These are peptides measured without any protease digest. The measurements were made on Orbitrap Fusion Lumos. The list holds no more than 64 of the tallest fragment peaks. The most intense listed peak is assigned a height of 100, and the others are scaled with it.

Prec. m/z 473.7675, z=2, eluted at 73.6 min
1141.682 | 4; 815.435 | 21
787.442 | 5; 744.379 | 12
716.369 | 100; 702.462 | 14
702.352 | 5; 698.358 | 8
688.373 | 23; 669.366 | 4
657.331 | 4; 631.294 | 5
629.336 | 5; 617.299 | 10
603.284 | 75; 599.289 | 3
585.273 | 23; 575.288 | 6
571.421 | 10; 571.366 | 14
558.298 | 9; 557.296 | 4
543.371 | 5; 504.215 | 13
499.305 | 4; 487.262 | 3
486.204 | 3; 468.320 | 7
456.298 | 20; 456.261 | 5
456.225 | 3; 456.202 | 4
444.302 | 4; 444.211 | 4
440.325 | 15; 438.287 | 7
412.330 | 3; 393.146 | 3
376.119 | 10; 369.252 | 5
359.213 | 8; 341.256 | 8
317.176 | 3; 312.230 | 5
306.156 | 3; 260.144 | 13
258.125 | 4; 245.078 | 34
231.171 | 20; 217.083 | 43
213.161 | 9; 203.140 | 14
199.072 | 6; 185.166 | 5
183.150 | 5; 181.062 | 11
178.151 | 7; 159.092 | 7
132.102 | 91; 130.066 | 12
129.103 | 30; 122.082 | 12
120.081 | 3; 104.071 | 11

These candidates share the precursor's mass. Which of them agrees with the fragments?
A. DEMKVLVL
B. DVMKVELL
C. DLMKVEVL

A, DEMKVLVL. Matched b and y fragment ions: 10 for A, 3 for B and 4 for C.

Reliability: secure
Ion assignments:
132.102: y1
213.161: y2-18
217.083: a2
231.171: y2
245.078: b2
260.144: int MK
312.230: int VLV
341.256: int KVL
359.213: int MKV
376.119: b3
440.325: int KVLV
486.204: b4-18
504.215: b4
571.421: y5
575.288: a5
585.273: b5-18
603.284: b5
688.373: a6
698.358: b6-18
702.462: y6
716.369: b6
787.442: a7
815.435: b7